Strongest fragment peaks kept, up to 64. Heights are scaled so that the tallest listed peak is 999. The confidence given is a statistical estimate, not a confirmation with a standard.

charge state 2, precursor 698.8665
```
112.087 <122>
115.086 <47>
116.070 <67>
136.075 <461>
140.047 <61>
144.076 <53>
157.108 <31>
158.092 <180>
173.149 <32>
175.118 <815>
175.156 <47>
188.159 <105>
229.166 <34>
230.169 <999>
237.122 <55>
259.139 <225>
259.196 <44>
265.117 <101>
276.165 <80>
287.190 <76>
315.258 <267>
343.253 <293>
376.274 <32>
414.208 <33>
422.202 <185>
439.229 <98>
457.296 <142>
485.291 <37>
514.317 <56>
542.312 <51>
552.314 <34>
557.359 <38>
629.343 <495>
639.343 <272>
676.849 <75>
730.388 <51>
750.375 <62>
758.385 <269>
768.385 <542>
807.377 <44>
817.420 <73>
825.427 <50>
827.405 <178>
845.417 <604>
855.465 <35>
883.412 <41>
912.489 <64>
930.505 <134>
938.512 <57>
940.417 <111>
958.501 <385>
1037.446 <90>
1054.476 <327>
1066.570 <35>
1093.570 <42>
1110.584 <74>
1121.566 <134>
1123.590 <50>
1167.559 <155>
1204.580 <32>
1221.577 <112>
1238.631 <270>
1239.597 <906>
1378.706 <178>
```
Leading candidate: (tmt)-LNGDESIYTR
Match probability: 0.99
PTMs: a TMT 6/10/11-plex tag on the N-terminus | Molecular formula: C57[13C]4H98N15[15N]O21 | Monoisotopic mass: 1395.7197 Da | Precursor error: -0.9 ppm | Matched intensity: 72% | Bonds covered: 9 of 9 | Protein match: Protein DD3-3 (NEMVEDRAFT_v1g237252, A7SGR6) | Location: 197-206 | Taxon: Nematostella vectensis | Order not shown by the fragments: none
Ion assignments: 112.087 is Imm-R-NH3; 136.075 is Imm-Y; 157.108 is y1-H2O; 158.092 is y1-NH3; 175.118 is y1; 230.169 is whole tag; 237.122 is int YT-CO; 259.139 is y2-NH3; 265.117 is int YT; 276.165 is y2; 315.258 is a1; 343.253 is b1; 422.202 is y3-NH3; 439.229 is y3; 457.296 is b2; 514.317 is b3; 552.314 is y4; 629.343 is b4; 639.343 is y5; 730.388 is a5; 750.375 is y6-H2O; 758.385 is b5; 768.385 is y6; 817.420 is a6; 827.405 is b6-H2O; 845.417 is b6; 883.412 is y7; 930.505 is a7; 958.501 is b7; 1037.446 is y9-NH3; 1054.476 is y9; 1093.570 is a8; 1121.566 is b8

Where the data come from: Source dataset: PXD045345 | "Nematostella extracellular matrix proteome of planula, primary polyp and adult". Organism(s): Nematostella vectensis. Peptides were generated by digestion with trypsin. Source instrument: Q Exactive.